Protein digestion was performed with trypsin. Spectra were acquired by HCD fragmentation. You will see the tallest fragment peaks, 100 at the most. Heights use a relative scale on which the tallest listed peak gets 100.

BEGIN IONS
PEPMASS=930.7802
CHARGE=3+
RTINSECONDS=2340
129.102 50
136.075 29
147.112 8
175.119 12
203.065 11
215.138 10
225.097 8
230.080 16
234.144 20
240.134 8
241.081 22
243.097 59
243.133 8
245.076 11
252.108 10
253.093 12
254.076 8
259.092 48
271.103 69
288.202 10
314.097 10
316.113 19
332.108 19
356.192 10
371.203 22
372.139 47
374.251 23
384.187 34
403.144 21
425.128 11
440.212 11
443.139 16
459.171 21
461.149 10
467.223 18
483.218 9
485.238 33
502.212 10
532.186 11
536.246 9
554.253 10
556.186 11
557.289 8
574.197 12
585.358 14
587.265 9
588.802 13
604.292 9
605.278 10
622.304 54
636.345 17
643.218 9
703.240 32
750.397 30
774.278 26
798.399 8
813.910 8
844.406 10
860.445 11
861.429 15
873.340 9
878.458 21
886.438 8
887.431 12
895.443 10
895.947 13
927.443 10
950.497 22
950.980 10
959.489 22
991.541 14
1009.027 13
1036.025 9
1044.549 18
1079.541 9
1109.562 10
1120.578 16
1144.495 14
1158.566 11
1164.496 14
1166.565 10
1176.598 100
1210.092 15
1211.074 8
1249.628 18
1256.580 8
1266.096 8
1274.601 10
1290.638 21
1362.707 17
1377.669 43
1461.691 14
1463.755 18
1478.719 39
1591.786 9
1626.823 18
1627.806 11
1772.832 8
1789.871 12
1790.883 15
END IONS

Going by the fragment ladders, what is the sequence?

Precursor at m/z 930.7802 and 3+, hence neutral mass 2789.319 Da.

The y-ion series, read from the C-terminus, with a start of 19.018 (water plus a proton):
y1 147.112: +128.094 = K
y2 234.144: +87.032 = S
y3 371.203: +137.059 = H
y4 485.238: +114.035 = N
y5 622.304: +137.066 = H
y6 750.397: +128.093 = K
y7 878.458: +128.061 = Q
y8 991.541: +113.083 = L/I
y9 1120.578: +129.037 = E
y10 1249.628: +129.050 = E
y11 1362.707: +113.079 = L/I
y12 1463.755: +101.048 = T
y13 1626.823: +163.068 = Y
y14 1789.871: +163.048 = Y
Subtracting the last y ion from MH+: 1000.46 = an unresolved gap

b series, N-terminal residue first, counted from a proton (1.007):
b? 703.240: +702.233 = an unresolved gap
b? 774.278: +71.038 = A
b? 1164.496: +390.218 = an unresolved gap

The complement of y 1789.871 lies 227.18 from b 774.278: an unresolved gap

So far the sequence reads <gap 702.233>A<gap 227.18>YYTLEELQKHNHSK, with masses in place of the unread parts. Each L may be isoleucine.

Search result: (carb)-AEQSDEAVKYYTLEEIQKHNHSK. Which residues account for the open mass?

702.233 = (carb)-AEQSDE (calculated 702.246)
227.18 = VK (calculated 227.163)
Total: 2789.326 Da calculated, 2789.319 Da from the precursor.

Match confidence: firm
Peak labels:
* 129.102 = y1-H2O
* 136.075 = immonium Y
* 147.112 = y1
* 234.144 = y2
* 314.097 = int(SDE-H2O)
* 316.113 = int(DEA)
* 332.108 = int(SDE)
* 371.203 = y3
* 403.144 = int(SDEA)
* 485.238 = y4
* 604.292 = y5-H2O
* 605.278 = y5-NH3
* 622.304 = y5
* 703.240 = b6
* 750.397 = y6
* 774.278 = b7
* 813.910 = y13^2
* 860.445 = y7-H2O
* 861.429 = y7-NH3
* 878.458 = y7
* 886.438 = y14-H2O^2
* 895.443 = y14^2
* 895.947 = y14^2 isotope
* 950.497 = y15-H2O^2
* 950.980 = y15-NH3^2
* 959.489 = y15^2
* 991.541 = y8
* 1009.027 = y16^2
* 1036.025 = y17-NH3^2
* 1044.549 = y17^2
* 1120.578 = y9
* 1164.496 = b10
* 1166.565 = y19^2
* 1210.092 = y20^2
* 1249.628 = y10
* 1362.707 = y11
* 1463.755 = y12
* 1626.823 = y13
* 1772.832 = y14-NH3
* 1789.871 = y14
* 1790.883 = y14 isotope